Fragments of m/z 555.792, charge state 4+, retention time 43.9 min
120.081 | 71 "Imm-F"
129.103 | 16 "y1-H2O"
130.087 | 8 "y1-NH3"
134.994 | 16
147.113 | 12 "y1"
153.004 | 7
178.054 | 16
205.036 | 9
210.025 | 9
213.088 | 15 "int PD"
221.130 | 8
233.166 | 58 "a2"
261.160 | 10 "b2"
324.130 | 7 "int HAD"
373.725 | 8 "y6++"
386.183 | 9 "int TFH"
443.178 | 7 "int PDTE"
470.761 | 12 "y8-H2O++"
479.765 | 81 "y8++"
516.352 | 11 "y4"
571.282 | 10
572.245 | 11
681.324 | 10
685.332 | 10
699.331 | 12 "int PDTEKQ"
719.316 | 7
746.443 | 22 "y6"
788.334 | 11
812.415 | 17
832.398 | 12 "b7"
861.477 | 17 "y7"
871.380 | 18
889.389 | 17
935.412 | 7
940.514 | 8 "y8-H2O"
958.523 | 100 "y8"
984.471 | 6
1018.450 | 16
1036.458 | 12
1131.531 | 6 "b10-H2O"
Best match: LFTFHADICTLPDTEKQIK (fairly high)
PTMs: none
Calculated monoisotopic mass: 2219.1296 Da
Explained intensity: 70%
Bonds covered: 7 of 18
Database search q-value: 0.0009
Organism: Bos taurus
Measured neutral mass: 2219.139 Da

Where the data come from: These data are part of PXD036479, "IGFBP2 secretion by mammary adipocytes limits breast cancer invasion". Sample: Homo sapiens. Recorded for this sample: material: conditioned medium; extract: GFP-trap immunoprecipitation after DTBP cross-linking. Proteins were subjected to digestion with trypsin. Setup: Q Exactive HF, HCD.